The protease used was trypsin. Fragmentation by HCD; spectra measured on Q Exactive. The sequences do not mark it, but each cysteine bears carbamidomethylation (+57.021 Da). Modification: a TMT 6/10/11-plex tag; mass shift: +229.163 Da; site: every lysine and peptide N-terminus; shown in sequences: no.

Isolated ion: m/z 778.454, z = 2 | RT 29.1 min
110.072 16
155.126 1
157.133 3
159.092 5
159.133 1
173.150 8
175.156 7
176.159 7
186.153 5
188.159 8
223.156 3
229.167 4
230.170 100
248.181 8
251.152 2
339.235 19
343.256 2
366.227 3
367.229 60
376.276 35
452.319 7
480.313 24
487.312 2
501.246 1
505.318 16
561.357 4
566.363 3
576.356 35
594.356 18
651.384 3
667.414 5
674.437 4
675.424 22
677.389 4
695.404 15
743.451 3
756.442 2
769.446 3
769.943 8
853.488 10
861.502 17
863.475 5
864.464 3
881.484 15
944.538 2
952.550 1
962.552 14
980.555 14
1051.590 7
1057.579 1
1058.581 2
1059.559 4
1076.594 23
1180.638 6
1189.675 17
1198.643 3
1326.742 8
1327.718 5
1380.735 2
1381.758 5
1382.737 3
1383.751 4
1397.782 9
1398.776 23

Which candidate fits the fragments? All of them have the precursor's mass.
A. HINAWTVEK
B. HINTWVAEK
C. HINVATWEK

The answer is B. b and y ions matched to peaks: 10 for A, 16 for B and 11 for C.

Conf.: very strong
Peak assignments: 110.07 imm(H), 159.09 imm(W), 230.17 cleaved tag, 339.24 a1, 367.23 b1, 376.28 y1, 452.32 a2, 480.31 b2, 487.31 y2-H2O, 501.25 NTWV internal, 505.32 y2, 566.36 a3, 576.36 y3, 594.36 b3, 667.41 a4, 675.42 y4, 677.39 b4-H2O, 695.40 b4, 769.45 precursor-H2O²⁺, 769.94 precursor-NH3²⁺, 853.49 a5, 861.50 y5, 863.48 b5-H2O, 864.46 b5-NH3, 881.48 b5, 944.54 y6-H2O, 962.55 y6, 980.56 b6, 1051.59 b7, 1058.58 y7-H2O, 1059.56 y7-NH3, 1076.59 y7, 1180.64 b8, 1189.68 y8